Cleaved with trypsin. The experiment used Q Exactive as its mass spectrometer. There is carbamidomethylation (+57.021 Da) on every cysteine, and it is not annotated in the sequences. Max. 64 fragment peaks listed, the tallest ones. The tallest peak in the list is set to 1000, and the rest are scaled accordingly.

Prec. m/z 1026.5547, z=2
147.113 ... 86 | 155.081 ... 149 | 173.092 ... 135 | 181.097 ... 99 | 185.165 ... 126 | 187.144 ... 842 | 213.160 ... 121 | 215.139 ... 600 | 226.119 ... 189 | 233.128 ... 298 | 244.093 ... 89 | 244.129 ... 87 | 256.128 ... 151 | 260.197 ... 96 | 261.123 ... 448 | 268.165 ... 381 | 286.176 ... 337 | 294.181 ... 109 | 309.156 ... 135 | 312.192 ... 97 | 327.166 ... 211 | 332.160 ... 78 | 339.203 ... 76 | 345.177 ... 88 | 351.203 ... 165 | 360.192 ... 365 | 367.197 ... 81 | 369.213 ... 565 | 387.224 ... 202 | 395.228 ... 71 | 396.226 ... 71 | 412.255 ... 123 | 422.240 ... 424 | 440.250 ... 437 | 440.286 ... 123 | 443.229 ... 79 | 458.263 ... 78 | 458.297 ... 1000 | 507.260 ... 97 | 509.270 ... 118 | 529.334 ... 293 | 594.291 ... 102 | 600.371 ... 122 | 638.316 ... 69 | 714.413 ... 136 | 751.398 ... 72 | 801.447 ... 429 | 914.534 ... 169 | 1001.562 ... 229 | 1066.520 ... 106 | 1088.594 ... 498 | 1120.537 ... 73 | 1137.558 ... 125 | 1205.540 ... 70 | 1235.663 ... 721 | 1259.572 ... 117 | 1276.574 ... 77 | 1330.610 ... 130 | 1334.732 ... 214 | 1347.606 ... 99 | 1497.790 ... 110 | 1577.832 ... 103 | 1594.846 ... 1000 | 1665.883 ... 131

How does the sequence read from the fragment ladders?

The precursor appears at m/z 1026.5547 with charge 2+; its neutral mass is 2051.095 Da.

The y ions, taken from the C-terminus, build up from water plus a proton (19.018):
y1 147.113: +128.095 = K
y2 260.197: +113.084 = L/I
y4 458.297: +198.100 = a gap (could be P + T, in either order)
y5 529.334: +71.037 = A
y6 600.371: +71.037 = A
y7 714.413: +114.042 = N
y8 801.447: +87.034 = S
y9 914.534: +113.087 = L/I
y10 1001.562: +87.028 = S
y11 1088.594: +87.032 = S
y12 1235.663: +147.069 = F
y13 1334.732: +99.069 = V
y14 1497.790: +163.058 = Y
y15 1594.846: +97.056 = P
y16 1665.883: +71.037 = A
Interval from the last y ion to the full peptide (MH+): 386.22 = residues not identified by this step

b-ion series, N-terminus onward, starting at 1.007 (a proton):
b2 215.139: +214.132 = a gap (could be L/I + T, in either order)
b3 286.176: +71.037 = A
b4 387.224: +101.048 = T
b5 458.263: +71.039 = A

Together the steps give [214.132 Da]ATAPYVFSSLSNAA[198.100 Da]LK, with each open stretch written as its mass. L is written for L/I.

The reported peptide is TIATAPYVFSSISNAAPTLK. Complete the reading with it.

214.132 Da is TI, whose residues add up to 214.132.
198.100 Da is PT, whose residues add up to 198.100.
Whole peptide: calculated 2051.094 Da, measured 2051.095.

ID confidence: very strong, 99%
Fragment assignments:
ion	m/z
y(1)	147.113
int AT-H2O	155.081
int AT	173.092
a(2)	187.144
b(2)	215.139
int ATA-H2O	226.119
int PY-CO	233.128
int ATA	244.129
y(2)	260.197
int PY	261.123
b(3)-H2O	268.165
b(3)	286.176
int PTL-H2O	294.181
int PTL	312.192
int APY	332.160
int PYV	360.192
b(4)-H2O	369.213
b(4)	387.224
b(5)-H2O	440.250
y(4)-H2O	440.286
b(5)	458.263
y(4)	458.297
int PYVF	507.260
y(5)	529.334
int PYVFS	594.291
y(6)	600.371
y(7)	714.413
y(8)	801.447
y(9)	914.534
y(10)	1001.562
y(11)	1088.594
y(12)	1235.663
y(13)	1334.732
y(14)	1497.790
y(15)-NH3	1577.832
y(15)	1594.846
y(16)	1665.883